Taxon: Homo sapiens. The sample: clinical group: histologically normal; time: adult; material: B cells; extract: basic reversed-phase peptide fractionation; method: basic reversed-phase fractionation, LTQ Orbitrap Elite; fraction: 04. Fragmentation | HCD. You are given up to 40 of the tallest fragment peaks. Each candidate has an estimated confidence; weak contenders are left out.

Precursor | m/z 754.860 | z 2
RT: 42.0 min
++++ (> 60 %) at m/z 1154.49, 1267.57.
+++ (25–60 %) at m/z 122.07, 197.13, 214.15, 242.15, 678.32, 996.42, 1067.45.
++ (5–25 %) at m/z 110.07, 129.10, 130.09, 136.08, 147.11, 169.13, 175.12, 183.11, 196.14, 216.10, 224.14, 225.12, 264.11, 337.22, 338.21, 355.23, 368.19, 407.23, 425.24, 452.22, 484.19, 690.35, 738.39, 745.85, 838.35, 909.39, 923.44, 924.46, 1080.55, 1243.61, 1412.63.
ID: QLLSASAC[+57.0215]PEYNR (prob. 99%)
Modifications: carbamidomethylation on C8; Elemental formula: C63H101N19O22S; Intensity explained: 64%; From protein: TATA element modulatory factor (TMF1, P82094); Protein's organism: Homo sapiens; Measured neutral mass: 1507.705 Da; Order not shown by the fragments: Q1-L2, P9-E10, Y11-N12
Fragment assignments:
136.08 Y immonium
175.12 y1
214.15 a2
224.14 b2-H2O
225.12 b2-NH3
242.15 b2
337.22 b3-H2O
338.21 b3-NH3
355.23 b3
425.24 b4-NH3
452.22 y3
678.32 y5
745.85 parent-H2O++
838.35 y6
909.39 y7
996.42 y8
1067.45 y9
1154.49 y10
1267.57 y11